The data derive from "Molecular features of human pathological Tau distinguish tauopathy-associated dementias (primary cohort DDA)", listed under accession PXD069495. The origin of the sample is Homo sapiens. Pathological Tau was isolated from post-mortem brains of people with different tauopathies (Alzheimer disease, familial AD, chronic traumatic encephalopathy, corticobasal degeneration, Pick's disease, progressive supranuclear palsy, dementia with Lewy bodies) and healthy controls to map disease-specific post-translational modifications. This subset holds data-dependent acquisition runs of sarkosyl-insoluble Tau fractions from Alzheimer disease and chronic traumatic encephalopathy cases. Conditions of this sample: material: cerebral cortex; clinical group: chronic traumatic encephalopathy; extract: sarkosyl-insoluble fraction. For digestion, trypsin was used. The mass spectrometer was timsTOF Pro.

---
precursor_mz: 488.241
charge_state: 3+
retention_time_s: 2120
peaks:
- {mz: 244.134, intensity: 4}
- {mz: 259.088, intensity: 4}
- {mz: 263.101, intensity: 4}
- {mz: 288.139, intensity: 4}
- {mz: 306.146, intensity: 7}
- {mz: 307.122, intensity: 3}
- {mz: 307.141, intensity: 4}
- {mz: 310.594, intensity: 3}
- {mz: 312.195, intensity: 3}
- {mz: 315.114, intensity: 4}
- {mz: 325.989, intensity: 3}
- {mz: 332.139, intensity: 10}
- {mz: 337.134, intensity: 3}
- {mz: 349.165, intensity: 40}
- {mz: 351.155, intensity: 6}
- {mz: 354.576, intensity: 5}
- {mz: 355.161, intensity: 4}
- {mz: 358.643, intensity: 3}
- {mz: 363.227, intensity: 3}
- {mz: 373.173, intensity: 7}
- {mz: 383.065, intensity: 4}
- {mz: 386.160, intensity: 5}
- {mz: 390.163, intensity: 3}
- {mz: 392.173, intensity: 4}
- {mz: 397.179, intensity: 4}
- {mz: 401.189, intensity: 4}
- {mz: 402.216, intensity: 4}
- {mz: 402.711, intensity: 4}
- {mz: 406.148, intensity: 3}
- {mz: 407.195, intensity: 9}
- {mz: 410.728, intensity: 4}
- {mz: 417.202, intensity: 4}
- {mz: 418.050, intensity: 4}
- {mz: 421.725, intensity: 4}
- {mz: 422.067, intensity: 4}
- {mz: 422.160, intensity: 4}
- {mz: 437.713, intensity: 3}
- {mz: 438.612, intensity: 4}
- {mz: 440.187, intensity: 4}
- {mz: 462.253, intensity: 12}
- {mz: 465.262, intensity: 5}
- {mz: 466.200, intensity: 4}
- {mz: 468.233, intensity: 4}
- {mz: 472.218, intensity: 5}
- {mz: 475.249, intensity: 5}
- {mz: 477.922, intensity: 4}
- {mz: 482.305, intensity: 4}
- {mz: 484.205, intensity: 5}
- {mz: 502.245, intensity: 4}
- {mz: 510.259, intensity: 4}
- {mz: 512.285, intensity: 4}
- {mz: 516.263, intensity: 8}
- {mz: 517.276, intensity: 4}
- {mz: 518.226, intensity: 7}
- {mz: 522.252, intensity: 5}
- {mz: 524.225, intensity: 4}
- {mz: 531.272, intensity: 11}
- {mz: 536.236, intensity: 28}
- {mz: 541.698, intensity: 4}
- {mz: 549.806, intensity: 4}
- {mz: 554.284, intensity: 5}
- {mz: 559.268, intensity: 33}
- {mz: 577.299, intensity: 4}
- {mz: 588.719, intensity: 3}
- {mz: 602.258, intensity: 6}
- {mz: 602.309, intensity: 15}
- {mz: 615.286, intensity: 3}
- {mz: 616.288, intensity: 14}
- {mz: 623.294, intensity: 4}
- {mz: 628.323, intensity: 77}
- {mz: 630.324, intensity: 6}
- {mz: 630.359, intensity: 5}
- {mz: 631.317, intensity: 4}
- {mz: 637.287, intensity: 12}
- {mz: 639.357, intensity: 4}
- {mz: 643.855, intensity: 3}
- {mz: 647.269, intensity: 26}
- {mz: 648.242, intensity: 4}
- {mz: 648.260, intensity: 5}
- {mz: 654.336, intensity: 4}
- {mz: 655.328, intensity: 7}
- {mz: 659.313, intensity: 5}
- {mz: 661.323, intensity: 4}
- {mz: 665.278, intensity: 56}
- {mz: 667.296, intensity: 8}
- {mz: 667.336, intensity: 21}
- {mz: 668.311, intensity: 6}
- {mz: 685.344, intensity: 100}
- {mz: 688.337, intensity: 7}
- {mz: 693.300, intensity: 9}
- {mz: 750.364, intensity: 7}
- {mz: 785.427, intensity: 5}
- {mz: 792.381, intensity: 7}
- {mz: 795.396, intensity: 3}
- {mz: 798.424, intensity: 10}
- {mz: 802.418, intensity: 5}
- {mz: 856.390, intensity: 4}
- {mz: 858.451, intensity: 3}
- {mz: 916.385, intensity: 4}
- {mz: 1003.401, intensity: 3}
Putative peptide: KDYEEIGPS(-h2o)IC(pam)R
Chance of being right: 90%
Modified residues: dehydration on S9 and propionamide on C11
Chemical formula: C63H99N17O21S
Monoisotopic mass: 1461.6922 Da
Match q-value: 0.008
Protein: Actin-related protein 3 (ACTR3, P61158)
Observed mass: 1461.701 Da
Fragment matches:
- y6, 685.34
- y5, 628.32
- b5, 665.28
- y2, 349.17
- b4, 536.24
- b5-H2O, 647.27
- y6-H2O, 667.34
- y3, 462.25
- a5, 637.29
- y4, 531.27
- y7, 798.42
- y2-NH3, 332.14
- b3, 407.20
- b4-H2O, 518.23
- internal IC(pam), 288.14
- b3-NH3, 390.16